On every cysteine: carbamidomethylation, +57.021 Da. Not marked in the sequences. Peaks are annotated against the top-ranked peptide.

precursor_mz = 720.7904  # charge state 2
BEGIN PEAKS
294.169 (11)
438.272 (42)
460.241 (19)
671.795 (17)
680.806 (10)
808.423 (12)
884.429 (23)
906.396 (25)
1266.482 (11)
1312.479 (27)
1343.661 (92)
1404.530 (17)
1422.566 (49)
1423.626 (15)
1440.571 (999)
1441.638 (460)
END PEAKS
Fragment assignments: precursor-98(2+) (671.80), precursor (1440.57)
Top hit: GREY(ph)GY(ph)ASLHK
P(correct): 0.30
Competing matches: GREYGY(ph)AS(ph)LHK (0.20); GREY(ph)GYAS(ph)LHK (0.10); something unlisted (0.40)
The fragments leave the site open.
Measured neutral mass: 1439.566 Da

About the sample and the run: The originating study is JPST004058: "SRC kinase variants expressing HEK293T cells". The sample was prepared from Homo sapiens. Conditions of this sample: strain: HEK293T; material: cell lysate; extract: TiO2 phosphopeptide enrichment. Digestion: trypsin.